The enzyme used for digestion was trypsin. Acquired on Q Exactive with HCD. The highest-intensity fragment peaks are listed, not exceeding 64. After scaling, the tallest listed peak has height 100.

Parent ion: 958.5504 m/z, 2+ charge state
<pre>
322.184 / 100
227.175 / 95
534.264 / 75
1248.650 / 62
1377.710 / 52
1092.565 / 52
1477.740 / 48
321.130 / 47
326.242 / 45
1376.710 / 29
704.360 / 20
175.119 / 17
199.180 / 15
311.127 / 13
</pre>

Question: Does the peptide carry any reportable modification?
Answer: None to report.

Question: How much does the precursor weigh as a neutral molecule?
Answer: The value is 1915.086 Da, the product of (m/z − 1.00728) and 2.

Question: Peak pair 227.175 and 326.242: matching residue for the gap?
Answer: The residue matching the gap of 99.067 is valine (V), residue mass 99.068.

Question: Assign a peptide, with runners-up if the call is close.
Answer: ILVLTGAGVSTSLGIPDFR, 0.99

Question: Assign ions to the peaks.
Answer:
175.119: y1
322.184: y2
534.264: y4
704.360: y6
1092.565: y10
1248.650: y12
1376.710: y14
1477.740: y15
227.175: b2
326.242: b3
199.180: a2

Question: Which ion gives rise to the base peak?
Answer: The m/z 322.184 peak is y2, meaning the last 2 residues (FR), charge 1+.